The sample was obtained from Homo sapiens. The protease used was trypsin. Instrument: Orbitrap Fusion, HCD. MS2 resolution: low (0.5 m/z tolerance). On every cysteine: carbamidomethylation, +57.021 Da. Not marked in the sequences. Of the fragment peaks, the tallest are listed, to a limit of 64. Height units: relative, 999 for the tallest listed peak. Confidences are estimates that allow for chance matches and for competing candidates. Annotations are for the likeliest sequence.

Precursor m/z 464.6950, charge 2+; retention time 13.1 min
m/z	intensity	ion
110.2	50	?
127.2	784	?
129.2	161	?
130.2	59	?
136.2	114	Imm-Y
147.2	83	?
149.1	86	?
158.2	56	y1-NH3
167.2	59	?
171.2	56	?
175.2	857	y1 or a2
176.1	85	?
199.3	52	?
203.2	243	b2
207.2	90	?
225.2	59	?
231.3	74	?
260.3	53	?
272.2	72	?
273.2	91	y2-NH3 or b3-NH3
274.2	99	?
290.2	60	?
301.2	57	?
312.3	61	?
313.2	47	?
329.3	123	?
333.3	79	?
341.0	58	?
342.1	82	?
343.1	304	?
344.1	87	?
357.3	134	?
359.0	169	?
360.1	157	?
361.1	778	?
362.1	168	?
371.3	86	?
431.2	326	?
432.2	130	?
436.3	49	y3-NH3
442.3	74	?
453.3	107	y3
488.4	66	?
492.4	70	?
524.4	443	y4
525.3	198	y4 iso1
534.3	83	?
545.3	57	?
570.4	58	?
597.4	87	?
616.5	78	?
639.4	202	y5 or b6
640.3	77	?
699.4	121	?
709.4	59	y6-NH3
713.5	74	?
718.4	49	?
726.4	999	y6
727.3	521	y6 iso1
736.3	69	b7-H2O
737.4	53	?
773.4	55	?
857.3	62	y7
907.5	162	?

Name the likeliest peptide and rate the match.
AMSDAYDR
Estimated confidence: 99%

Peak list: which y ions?
y3, y4, y6 and y7.

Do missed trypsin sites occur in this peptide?
No missed sites.

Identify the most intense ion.
Peak at m/z 726.4, assigned y6: the last 6 residues (SDAYDR), charge 1+.

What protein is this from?
Purine nucleoside phosphorylase (PNP, P00491), residues 161 to 168.